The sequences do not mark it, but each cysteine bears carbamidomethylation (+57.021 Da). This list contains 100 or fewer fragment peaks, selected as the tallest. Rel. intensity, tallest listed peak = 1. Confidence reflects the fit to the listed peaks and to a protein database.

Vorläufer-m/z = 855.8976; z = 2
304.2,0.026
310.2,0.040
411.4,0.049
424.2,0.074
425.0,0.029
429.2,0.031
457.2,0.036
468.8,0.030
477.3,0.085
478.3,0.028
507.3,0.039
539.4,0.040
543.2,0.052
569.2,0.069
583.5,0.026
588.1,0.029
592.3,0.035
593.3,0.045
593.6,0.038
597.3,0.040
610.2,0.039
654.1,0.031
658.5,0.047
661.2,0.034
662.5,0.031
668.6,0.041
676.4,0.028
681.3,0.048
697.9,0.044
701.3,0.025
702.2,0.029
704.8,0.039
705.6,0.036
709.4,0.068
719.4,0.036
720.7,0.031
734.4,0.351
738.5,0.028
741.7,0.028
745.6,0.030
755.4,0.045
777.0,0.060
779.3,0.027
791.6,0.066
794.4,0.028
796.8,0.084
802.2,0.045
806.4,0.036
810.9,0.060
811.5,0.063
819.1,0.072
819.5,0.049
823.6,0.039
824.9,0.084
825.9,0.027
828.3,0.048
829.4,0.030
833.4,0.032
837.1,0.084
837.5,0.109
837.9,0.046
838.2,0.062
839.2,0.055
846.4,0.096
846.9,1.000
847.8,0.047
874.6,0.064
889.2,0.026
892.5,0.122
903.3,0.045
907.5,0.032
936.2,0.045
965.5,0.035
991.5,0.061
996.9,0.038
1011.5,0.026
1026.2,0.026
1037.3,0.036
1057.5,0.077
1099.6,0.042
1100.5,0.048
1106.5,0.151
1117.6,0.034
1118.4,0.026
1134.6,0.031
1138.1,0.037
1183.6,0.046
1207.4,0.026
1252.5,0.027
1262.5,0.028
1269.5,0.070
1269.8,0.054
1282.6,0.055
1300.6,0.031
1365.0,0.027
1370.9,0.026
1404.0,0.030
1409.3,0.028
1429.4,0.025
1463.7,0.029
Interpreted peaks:
597.3  y5
755.4  y7 +TG
892.5  y8 +H
991.5  y9 +V
1106.5  y10 +D
1269.5  y11 +Y
734.4  y13^2+ +PT
1057.5  b9
1300.6  b12 +GSV
1463.7  b13 +Y
1252.5  y11-NH3
424.2  b4-H2O
702.2  b6-H2O
802.2  b7-NH3
1183.6  b11-H2O
1282.6  b12-H2O
846.9  precursor-H2O^2+
ID: ENPTYDVHTGSVYTK
ID confidence: almost certain, 99%
Modifications: none
Formula: C75H111N19O27
Matched intensity: 39%
Residues the ladder does not order: E1-N2, P3-T4, S11-V12, T14-K15

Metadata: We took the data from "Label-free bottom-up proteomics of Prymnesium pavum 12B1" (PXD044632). Sampled organism(s): Prymnesium parvum. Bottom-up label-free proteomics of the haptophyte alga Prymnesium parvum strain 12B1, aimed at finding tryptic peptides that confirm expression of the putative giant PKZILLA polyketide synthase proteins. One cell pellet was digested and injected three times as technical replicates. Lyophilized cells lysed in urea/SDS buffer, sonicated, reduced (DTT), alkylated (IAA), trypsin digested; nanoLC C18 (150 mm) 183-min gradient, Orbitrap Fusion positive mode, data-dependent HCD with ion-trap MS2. Recorded for this sample: strain: 12B1; material: lyophilized cell pellet; extract: tryptic peptides (urea/SDS lysate). Peptides were generated by digestion with trypsin. Run on Orbitrap Fusion, fragmented with CID. Fragment tolerance: 0.5 m/z.